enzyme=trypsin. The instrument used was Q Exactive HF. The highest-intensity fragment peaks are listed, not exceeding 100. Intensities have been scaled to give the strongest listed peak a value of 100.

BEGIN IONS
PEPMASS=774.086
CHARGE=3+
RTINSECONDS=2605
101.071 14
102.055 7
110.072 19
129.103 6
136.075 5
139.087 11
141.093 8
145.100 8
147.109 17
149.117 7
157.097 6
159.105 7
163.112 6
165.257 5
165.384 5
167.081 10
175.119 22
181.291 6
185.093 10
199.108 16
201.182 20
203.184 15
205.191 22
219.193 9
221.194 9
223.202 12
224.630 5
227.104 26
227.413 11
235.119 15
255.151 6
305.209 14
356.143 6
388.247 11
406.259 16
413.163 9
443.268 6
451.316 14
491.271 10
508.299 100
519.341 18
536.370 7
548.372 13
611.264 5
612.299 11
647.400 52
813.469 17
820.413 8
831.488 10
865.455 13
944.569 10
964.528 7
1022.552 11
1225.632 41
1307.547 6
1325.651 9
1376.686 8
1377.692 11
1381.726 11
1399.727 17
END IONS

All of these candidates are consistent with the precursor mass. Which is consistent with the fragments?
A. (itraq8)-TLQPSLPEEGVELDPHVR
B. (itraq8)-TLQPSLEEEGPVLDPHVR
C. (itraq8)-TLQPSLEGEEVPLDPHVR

Best fit: A

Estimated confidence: very strong
Labelled peaks: {"508.299": "y(4)", "647.400": "b(3)", "175.119": "y(1)", "110.072": "imm. H", "519.341": "b(2)", "813.469": "b(5)-H2O", "406.259": "b(1)", "101.071": "imm. Q", "865.455": "y(7)", "1377.692": "y(12) isotope", "831.488": "b(5)", "944.569": "b(6)", "491.271": "y(4)-NH3", "1376.686": "y(12)", "964.528": "y(8)", "102.055": "imm. E", "356.143": "internal PEE"}